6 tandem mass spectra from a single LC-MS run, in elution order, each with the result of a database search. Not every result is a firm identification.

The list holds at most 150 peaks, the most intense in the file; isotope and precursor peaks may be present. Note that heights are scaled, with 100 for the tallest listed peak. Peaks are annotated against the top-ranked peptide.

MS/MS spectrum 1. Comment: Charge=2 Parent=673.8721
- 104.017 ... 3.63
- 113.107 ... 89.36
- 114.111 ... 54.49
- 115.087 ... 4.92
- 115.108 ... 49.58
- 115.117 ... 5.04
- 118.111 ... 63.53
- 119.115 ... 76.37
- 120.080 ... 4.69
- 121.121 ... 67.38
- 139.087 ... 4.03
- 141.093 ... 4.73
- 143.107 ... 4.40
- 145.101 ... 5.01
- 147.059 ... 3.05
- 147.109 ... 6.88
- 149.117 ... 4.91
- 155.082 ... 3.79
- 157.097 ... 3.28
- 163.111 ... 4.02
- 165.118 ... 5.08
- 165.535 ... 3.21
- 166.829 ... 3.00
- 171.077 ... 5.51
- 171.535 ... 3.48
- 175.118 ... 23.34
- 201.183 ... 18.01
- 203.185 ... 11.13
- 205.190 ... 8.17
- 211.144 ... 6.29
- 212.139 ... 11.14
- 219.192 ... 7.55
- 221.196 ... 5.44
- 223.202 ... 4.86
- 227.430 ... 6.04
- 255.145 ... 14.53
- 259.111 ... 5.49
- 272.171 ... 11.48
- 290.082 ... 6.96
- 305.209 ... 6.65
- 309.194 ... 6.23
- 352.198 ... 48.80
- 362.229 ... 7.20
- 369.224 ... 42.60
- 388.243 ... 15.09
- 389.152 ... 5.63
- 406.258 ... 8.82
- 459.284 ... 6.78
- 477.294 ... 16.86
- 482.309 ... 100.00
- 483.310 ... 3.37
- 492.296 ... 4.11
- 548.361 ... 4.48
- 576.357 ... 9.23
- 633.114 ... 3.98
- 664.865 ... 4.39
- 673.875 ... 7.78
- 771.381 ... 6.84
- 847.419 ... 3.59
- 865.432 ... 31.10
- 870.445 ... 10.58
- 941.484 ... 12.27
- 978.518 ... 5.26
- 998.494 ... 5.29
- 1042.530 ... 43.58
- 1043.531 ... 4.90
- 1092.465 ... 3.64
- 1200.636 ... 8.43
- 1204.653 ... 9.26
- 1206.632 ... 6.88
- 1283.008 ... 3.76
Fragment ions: no assignments
Candidate: unassigned

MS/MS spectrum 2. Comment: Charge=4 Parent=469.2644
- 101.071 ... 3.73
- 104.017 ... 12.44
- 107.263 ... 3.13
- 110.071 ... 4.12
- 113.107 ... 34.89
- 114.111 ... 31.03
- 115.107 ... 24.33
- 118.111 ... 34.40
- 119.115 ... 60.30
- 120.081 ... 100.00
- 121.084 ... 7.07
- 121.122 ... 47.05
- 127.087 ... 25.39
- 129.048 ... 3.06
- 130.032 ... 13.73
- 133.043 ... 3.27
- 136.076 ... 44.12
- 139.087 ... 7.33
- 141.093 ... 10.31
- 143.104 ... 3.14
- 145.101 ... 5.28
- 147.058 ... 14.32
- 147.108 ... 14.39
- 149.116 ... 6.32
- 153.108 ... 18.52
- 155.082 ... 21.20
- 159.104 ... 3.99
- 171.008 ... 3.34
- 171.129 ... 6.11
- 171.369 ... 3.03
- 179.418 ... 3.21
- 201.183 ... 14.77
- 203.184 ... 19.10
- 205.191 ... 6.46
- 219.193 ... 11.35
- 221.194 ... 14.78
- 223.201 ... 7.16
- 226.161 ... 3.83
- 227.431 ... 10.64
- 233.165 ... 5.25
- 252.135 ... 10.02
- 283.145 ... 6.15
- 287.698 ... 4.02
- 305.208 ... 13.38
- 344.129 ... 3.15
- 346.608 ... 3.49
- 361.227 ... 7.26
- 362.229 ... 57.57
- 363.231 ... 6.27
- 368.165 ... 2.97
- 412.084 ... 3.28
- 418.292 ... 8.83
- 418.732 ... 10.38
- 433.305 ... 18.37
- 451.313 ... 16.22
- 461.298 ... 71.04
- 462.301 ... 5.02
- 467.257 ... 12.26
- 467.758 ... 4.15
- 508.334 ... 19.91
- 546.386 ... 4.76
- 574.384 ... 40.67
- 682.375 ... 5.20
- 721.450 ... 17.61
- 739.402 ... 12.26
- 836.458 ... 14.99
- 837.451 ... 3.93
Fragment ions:
451.313  y1 +K[iTRAQ8plex]
226.161  y1 2+
508.334  y2 +G
682.375  y3 +C[Propionamide]
739.402  y4 +G
836.458  y5 +P
418.732  y5 2+
467.257  y6 2+ +P
362.229  b1 +[iTRAQ8plex]-G
461.298  b2 +V
574.384  b3 +L
721.450  b4 +F
433.305  a2
546.386  a3
127.087  internal GP-CO
155.082  internal GP
136.076  imm(Y)
305.208  tag ion
113.107  tag reporter
114.111  tag reporter
115.107  tag reporter
118.111  tag reporter
119.115  tag reporter
121.122  tag reporter
363.231  b1 M+1
462.301  b2 M+1
467.758  y6 2+ M+1
Candidate: [iTRAQ8plex]-GVLFYGPPGC[Propionamide]GK[iTRAQ8plex]
Assignment confidence: fairly high, 90%

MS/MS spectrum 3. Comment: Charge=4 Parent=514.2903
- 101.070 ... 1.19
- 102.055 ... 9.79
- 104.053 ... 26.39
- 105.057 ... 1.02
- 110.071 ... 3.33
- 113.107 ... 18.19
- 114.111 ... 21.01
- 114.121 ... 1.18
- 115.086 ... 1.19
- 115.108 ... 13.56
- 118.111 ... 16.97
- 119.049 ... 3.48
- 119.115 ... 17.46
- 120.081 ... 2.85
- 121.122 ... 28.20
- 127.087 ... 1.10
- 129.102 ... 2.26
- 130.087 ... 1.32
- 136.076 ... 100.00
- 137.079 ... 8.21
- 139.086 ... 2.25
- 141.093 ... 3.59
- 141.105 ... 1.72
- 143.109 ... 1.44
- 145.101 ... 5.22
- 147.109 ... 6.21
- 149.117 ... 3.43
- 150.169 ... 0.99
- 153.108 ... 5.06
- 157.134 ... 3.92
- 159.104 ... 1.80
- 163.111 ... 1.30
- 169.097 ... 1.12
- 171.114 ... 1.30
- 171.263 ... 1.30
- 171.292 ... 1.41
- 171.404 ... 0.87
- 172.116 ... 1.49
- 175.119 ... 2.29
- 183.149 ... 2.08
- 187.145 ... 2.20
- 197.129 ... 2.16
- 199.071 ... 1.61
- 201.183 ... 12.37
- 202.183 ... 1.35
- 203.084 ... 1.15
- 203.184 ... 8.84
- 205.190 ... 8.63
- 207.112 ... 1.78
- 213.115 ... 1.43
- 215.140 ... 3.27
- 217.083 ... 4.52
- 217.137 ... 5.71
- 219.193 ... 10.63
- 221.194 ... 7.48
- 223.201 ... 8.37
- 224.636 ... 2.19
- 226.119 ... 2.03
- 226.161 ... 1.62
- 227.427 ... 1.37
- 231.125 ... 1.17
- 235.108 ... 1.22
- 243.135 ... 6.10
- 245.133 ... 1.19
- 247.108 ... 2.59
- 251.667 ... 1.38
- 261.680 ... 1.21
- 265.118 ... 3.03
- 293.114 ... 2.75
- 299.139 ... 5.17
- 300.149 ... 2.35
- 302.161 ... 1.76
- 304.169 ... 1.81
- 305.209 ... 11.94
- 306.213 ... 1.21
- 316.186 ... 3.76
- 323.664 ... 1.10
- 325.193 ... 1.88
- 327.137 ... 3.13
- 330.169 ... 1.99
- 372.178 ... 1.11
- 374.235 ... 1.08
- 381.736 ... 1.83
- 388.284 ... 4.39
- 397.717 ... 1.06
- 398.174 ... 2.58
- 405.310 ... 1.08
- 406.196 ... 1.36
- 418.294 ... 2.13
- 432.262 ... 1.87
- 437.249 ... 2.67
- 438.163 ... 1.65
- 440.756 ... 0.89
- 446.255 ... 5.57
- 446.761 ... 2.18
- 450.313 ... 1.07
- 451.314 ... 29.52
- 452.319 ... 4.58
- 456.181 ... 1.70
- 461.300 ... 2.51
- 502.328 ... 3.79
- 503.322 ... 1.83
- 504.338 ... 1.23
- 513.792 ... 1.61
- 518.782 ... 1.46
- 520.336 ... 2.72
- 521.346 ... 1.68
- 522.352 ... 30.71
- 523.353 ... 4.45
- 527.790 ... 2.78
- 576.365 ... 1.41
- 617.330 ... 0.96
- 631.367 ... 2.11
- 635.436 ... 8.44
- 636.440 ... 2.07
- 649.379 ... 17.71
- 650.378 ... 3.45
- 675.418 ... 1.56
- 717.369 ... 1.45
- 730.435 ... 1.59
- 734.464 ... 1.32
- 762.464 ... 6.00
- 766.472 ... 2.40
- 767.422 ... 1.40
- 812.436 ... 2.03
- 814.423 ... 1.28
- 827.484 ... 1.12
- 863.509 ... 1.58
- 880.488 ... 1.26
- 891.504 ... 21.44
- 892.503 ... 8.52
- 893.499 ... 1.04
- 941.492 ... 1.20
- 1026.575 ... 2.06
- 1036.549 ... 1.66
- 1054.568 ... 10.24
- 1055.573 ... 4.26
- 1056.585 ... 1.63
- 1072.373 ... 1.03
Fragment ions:
451.314  y1 +K[iTRAQ8plex]
226.161  y1 2+
522.352  y2 +A
261.680  y2 2+
635.436  y3 +L
766.472  y4 +M
520.336  b2 +K[iTRAQ8plex]S
649.379  b3 +E
325.193  b3 2+
762.464  b4 +I
381.736  b4 2+
891.504  b5 +E
446.255  b5 2+
1054.568  b6 +Y
527.790  b6 2+
502.328  b2-H2O
251.667  b2-H2O 2+
631.367  b3-H2O
316.186  b3-H2O 2+
437.249  b5-H2O 2+
1036.549  b6-H2O
518.782  b6-H2O 2+
405.310  a1
734.464  a4
863.509  a5
1026.575  a6
199.071  internal SE-H2O
203.084  internal AM
207.112  internal YA-CO
215.140  internal EI-CO
217.083  internal SE
217.137  internal ML-CO
235.108  internal YA
243.135  internal EI
245.133  internal ML
265.118  internal EY-CO
293.114  internal EY
406.196  internal IEY
102.055  imm(E)
104.053  imm(M)
136.076  imm(Y)
305.209  tag ion
113.107  tag reporter
114.111  tag reporter
114.121  tag reporter
115.108  tag reporter
118.111  tag reporter
119.115  tag reporter
121.122  tag reporter
105.057  imm(M) M+1
137.079  imm(Y) M+1
306.213  tag ion M+1
452.319  y1 M+1
523.353  y2 M+1
636.440  y3 M+1
650.378  b3 M+1
892.503  b5 M+1
893.499  b5 M+2
1055.573  b6 M+1
1056.585  b6 M+2
Candidate: K[iTRAQ8plex]SEIEYYAMLAK[iTRAQ8plex]
Assignment confidence: fairly high, 90%

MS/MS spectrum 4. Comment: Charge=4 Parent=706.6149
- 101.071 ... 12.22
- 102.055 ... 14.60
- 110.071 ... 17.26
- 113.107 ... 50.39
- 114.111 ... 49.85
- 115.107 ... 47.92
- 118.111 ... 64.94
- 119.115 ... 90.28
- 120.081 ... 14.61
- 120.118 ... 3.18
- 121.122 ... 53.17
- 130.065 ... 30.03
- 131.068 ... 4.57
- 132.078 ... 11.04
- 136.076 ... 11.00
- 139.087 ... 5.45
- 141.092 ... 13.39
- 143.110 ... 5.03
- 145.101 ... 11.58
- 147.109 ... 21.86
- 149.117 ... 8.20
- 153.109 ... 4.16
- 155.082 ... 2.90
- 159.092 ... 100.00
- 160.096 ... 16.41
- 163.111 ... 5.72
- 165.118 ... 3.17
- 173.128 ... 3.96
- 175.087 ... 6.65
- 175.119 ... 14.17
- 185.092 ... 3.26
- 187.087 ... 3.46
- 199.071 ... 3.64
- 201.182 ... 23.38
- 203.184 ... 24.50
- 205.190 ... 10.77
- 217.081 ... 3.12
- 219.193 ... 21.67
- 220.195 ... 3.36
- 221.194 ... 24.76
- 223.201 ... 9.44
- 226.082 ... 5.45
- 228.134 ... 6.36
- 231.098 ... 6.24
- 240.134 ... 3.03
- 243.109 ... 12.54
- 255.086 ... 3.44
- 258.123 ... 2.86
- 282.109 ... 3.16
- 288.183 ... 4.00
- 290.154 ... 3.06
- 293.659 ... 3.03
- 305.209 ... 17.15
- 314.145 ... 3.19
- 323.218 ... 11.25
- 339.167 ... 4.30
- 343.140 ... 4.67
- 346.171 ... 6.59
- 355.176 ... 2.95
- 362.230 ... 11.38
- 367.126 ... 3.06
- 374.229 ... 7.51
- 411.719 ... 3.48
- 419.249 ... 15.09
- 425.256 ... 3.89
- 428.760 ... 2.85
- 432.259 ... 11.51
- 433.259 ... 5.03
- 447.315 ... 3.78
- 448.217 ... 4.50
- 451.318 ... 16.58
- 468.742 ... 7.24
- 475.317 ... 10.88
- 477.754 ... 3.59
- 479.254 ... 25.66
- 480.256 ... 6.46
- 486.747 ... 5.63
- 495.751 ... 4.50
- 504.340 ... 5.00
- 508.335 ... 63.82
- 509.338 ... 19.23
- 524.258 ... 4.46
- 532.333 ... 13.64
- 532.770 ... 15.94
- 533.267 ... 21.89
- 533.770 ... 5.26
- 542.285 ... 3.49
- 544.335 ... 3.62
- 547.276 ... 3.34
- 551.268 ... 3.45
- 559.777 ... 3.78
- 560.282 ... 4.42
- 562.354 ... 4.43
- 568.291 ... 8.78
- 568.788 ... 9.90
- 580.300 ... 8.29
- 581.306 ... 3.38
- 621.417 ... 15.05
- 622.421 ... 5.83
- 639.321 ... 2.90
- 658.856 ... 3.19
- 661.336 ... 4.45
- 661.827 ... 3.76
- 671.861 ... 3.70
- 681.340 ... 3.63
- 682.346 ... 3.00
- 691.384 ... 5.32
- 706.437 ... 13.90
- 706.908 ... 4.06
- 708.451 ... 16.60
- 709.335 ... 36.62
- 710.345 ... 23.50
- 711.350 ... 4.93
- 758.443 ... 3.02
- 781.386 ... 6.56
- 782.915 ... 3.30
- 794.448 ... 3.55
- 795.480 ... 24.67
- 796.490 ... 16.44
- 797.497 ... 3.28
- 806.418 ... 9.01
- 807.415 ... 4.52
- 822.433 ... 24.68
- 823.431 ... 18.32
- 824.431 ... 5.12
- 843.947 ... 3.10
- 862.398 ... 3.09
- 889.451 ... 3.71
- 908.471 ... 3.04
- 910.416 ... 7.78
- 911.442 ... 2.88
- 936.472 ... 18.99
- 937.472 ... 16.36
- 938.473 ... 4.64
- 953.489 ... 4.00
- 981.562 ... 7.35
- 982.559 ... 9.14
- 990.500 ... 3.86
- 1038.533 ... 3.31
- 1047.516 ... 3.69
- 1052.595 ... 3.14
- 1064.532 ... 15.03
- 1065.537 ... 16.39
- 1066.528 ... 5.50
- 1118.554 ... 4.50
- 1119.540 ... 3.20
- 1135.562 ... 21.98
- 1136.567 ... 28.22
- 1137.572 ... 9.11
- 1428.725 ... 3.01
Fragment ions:
175.119  y1 +R
432.259  y4 +GSI
547.276  y5 +D
781.386  y7 +SF
910.416  y8 +E
671.861  y9 2+ +K[iTRAQ8plex]
639.321  y14 3+
1066.528  y16 2+ +DT
362.230  b1 +[iTRAQ8plex]-G
475.317  b2 +L
562.354  b3 +S
691.384  b4 +E
806.418  b5 +D
339.167  y6-NH3 2+
544.335  b3-H2O
889.451  b6-H2O
990.500  b7-H2O
1119.540  b8-H2O
447.315  a2
102.055  imm(E)
305.209  tag ion
113.107  tag reporter
114.111  tag reporter
115.107  tag reporter
118.111  tag reporter
119.115  tag reporter
120.118  tag reporter
121.122  tag reporter
433.259  y4 M+1
807.415  b5 M+1
Candidate: [iTRAQ8plex]-GLSEDTTEETLK[iTRAQ8plex]ESFDGSIR isolated at M+1
Assignment confidence: fairly high, 90%

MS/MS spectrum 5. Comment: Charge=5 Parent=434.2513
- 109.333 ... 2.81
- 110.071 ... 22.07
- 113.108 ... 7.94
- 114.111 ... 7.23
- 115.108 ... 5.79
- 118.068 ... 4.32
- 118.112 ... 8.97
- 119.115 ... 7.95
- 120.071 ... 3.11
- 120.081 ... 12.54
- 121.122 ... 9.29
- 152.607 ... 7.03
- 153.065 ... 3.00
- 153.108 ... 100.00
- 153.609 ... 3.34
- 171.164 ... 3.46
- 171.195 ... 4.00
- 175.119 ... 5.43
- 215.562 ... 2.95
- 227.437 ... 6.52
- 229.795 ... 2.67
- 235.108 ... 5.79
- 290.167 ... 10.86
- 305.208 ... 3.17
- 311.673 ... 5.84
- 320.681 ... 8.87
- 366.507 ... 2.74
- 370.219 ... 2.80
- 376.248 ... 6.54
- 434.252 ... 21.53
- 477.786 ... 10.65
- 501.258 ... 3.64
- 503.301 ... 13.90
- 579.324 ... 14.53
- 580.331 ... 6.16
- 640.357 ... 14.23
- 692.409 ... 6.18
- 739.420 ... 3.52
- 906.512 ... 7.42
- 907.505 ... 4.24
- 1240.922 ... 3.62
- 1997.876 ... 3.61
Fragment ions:
175.119  y1 +R
503.301  y4 +TNL
640.357  y5 +H
320.681  y5 2+
739.420  y6 +V
370.219  y6 2+
501.258  y8 2+ +N[Deamidated]F
376.248  b1 +[iTRAQ8plex]-A
477.786  b6 2+
311.673  y5-H2O 2+
434.252  precursor 5+
579.324  internal PIRPD
692.409  internal PIRPDI
110.071  imm(H)
113.108  tag reporter
114.111  tag reporter
115.108  tag reporter
118.112  tag reporter
119.115  tag reporter
121.122  tag reporter
580.331  internal PIRPD M+1
Candidate: [iTRAQ8plex]-APIRPDIVN[Deamidated]FVHTNLR
Assignment confidence: medium, 80%
Competing matches: [iTRAQ8plex]-APIRPDIVNFVHTNLR isolated at M+1, very low, 10%
Species: Capra hircus

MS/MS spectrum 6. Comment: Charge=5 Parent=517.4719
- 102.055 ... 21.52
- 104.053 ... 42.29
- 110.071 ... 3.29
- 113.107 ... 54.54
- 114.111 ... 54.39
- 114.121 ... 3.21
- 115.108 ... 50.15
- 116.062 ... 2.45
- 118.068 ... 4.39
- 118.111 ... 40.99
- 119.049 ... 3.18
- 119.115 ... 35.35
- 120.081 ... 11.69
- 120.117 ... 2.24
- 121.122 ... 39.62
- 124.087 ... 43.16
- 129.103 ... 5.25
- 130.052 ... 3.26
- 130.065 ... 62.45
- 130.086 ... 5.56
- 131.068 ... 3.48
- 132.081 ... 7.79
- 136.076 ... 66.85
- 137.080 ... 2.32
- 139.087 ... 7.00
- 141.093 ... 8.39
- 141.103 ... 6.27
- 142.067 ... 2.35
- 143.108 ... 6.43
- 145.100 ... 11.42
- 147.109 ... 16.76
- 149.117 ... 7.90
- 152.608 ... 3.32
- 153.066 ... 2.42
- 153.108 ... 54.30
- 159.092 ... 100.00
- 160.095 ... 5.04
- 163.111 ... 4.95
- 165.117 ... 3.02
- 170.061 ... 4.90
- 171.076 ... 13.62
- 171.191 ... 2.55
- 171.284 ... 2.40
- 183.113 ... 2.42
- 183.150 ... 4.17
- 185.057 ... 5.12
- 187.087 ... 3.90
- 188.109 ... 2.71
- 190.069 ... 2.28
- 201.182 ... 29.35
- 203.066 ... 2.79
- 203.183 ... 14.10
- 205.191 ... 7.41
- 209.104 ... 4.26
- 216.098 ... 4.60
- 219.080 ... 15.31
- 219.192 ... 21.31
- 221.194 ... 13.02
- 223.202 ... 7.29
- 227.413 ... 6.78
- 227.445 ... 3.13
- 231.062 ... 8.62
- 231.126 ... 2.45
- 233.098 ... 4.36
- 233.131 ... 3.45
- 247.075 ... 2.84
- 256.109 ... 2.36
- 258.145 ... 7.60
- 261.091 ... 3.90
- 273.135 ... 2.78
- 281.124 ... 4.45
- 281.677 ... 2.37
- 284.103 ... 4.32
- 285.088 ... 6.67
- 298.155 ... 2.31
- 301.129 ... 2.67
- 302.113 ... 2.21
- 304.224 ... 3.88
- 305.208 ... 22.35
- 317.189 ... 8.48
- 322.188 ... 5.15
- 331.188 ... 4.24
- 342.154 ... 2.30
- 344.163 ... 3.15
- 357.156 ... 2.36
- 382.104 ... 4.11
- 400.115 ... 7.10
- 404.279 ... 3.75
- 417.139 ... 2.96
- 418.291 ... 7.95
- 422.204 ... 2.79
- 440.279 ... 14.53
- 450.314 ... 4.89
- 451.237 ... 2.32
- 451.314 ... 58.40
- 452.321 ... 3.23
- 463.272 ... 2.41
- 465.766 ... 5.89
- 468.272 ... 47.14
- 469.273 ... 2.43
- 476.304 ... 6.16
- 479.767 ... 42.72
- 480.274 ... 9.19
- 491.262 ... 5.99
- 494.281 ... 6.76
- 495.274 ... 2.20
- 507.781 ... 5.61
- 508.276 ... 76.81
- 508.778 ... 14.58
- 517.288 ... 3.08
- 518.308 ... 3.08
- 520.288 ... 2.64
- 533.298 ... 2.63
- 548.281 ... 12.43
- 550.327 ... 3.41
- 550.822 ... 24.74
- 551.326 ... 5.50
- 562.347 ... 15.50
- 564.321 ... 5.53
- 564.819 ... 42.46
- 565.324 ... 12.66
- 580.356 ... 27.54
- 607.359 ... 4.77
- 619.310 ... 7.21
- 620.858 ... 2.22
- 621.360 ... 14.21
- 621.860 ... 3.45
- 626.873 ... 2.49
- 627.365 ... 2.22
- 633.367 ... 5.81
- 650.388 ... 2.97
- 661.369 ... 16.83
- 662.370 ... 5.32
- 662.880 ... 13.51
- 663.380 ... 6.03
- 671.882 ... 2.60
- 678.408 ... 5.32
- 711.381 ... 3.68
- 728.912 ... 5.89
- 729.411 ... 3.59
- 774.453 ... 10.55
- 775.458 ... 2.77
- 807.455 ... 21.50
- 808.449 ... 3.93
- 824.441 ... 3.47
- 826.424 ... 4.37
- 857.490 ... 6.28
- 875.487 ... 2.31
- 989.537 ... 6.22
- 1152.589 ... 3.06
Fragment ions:
451.314  y1 +K[iTRAQ8plex]
580.356  y2 +E
826.424  y4 +DM
468.272  b1 +[iTRAQ8plex]-Y
678.408  b3 +PI
479.767  b5 2+ +E[Methyl]H
508.276  b6 2+ +G
564.819  b7 2+ +I
621.360  b8 2+ +I
671.882  b9 2+ +T
728.912  b10 2+ +N
562.347  y2-H2O
281.677  y2-H2O 2+
662.880  b9-H2O 2+
440.279  a1
203.066  internal DD-CO
216.098  internal TN
219.080  internal DM-CO
231.062  internal DD
247.075  internal DM
261.091  internal ME
273.135  internal NW-CO
281.124  internal E[Methyl]H
301.129  internal NW
302.113  internal WD
417.139  internal WDD
548.281  internal PIE[Methyl]HG
102.055  imm(E)
104.053  imm(M)
110.071  imm(H)
136.076  imm(Y)
159.092  imm(W)
305.208  tag ion
113.107  tag reporter
114.111  tag reporter
114.121  tag reporter
115.108  tag reporter
118.111  tag reporter
119.115  tag reporter
120.117  tag reporter
121.122  tag reporter
137.080  imm(Y) M+1
160.095  imm(W) M+1
452.321  y1 M+1
469.273  b1 M+1
480.274  b5 2+ M+1
508.778  b6 2+ M+1
565.324  b7 2+ M+1
621.860  b8 2+ M+1
663.380  b9-H2O 2+ M+1
729.411  b10 2+ M+1
Candidate: [iTRAQ8plex]-YPIE[Methyl]HGIITNWDDMEK[iTRAQ8plex]
Assignment confidence: low, 45%
Competing matches: anything else, low, 55%

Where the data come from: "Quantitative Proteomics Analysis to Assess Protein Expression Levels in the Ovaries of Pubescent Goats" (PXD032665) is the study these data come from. Source species: Capra hircus. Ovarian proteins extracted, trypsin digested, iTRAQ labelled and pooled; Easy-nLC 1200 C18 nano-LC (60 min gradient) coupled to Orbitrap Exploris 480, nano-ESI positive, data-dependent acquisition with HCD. Conditions of this sample: strain: Anhui white goat; material: ovary; itraq mix: prepubertal and pubertal ovaries. The protease here was trypsin.